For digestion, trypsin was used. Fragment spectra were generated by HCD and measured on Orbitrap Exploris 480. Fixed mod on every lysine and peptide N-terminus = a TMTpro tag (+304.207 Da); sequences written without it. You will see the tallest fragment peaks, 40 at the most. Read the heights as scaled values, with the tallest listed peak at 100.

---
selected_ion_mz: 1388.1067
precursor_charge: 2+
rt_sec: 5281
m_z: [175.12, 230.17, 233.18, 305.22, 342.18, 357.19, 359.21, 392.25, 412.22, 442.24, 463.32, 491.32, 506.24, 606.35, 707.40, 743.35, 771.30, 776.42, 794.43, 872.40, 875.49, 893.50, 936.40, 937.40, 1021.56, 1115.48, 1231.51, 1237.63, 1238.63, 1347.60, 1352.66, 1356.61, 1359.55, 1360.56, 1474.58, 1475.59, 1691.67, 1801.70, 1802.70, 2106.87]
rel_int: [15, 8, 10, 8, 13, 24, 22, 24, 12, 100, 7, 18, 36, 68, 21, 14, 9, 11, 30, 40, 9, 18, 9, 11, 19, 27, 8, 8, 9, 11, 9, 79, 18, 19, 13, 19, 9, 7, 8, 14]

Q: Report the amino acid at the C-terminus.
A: R, arginine.

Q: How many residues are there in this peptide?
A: Peptide length = 21 residues.

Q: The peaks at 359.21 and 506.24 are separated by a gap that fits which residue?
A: Difference 147.03, in line with methionine (M) with oxidation (residue mass 147.04).

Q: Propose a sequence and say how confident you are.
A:
1) SVDTSVQTDDEDQDEWDM[Oxidation]PSR	0.99

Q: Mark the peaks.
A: 175.12 [y1], 305.22 [cleaved tag], 342.18 [y3-NH3], 359.21 [y3], 392.25 [b1], 442.24 [y4-CH4SO], 463.32 [a2], 491.32 [b2], 506.24 [y4], 606.35 [b3], 707.40 [b4], 743.35 [y6-CH4SO], 776.42 [b5-H2O], 794.43 [b5], 872.40 [y7-CH4SO], 875.49 [b6-H2O], 893.50 [b6], 936.40 [y7], 937.40 [y7 isotope], 1021.56 [b7], 1115.48 [y9-CH4SO], 1237.63 [b9], 1238.63 [b9 isotope], 1352.66 [b10], 1359.55 [y11-CH4SO], 1360.56 [y11-CH4SO isotope], 1474.58 [y12-CH4SO], 1475.59 [y12-CH4SO isotope]

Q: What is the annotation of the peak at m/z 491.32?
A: m/z 491.32 is b2: the first 2 residues (SV), charge 1+.

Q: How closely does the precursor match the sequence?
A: Taking 1388.0966 as the calculated m/z, the error equals +7.3 ppm.

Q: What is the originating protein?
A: Protein piccolo (Pclo, Q9QYX7), residues 3396 to 3416.